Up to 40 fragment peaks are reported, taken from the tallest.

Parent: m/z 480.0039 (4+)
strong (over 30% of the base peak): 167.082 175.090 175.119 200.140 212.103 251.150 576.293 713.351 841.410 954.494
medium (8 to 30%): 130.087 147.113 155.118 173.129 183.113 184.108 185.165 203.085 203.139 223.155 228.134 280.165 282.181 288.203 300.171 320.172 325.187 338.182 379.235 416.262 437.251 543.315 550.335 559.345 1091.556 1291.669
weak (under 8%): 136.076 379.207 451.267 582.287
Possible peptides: {"AMPNLVSLHLQHC(cam)QIR": "99%"}
Modified residues: carbamidomethylation on C13
Molecular formula: C82H137N27O22S2
Theoretical neutral mass: 1915.9873 Da
Mass error: -0.4 ppm
Backbone bonds with an ion: 9 of 15
Organism: Equus caballus
Ion assignments: 175.12 is y1, 288.20 is y2, 416.26 is y3, 576.29 is y4, 841.41 is y6, 954.49 is y7, 1091.56 is y8, 1291.67 is y10, 203.09 is b2, 175.09 is a2, 184.11 is int. PN-CO, 200.14 is int. NL-CO, 212.10 is int. PN, 223.16 is int. LH-CO, 228.13 is int. NL, 251.15 is int. LH, 320.17 is int. SLH-H2O, 325.19 is int. PNL, 338.18 is int. SLH, 379.21 is int. HLQ, 437.25 is int. VSLH, 451.27 is int. SLHL

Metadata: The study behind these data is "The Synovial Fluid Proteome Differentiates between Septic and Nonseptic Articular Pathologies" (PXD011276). Species: Equus caballus. The study profiles the equine synovial fluid proteome to find protein markers that separate septic from non-septic joint disease, and osteoarthritis from osteochondrosis. Synovial fluid from clinically diagnosed horses and from healthy abattoir joints was compared by label-free quantitative proteomics. The runs here cover the healthy, osteoarthritis and osteochondrosis groups. Sample details: material: synovial fluid; health: osteochondrosis; extract: ProteoMiner low-abundance protein enrichment, on-bead tryptic digest. Proteolysis: trypsin. Acquisition instrument: Q Exactive.